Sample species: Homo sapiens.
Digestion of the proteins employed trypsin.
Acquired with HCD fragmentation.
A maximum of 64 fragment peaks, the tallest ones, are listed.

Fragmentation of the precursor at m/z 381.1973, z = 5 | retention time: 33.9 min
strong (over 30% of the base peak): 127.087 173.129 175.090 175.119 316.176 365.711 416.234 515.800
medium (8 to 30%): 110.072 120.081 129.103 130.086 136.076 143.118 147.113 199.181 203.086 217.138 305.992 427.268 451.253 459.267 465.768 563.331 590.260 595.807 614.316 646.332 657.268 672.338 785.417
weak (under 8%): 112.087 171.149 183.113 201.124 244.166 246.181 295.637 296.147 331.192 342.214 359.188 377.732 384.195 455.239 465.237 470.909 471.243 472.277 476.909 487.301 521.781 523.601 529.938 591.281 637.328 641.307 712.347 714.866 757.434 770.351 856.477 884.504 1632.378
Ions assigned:
416.234	y6++
365.711	y5++
316.176	y4++
175.119	y1
175.090	a2
173.129	internal-VT-CO
136.076	imm Y
646.332	y10++
110.072	imm H
465.768	y7++
203.086	b2
614.316	y4-NH3
451.253	y3-NH3
595.807	y9++
714.866	y11++
201.124	internal-VT
521.781	y8-NH3++
112.087	imm R-NH3
637.328	y10-H2O++
183.113	internal-VT-H2O
712.347	b7
476.909	y11+++
Best match: AMLGTHTMEVTVYHRR 99%
Theoretical neutral mass: 1900.9400 Da
Share of listed intensity explained: 46%
Backbone bonds with an ion: 9 of 15
Measured neutral mass: 1900.950 Da
Stretches of unproven order: A1-M2, L3-T5, M8-E9, Y13-R15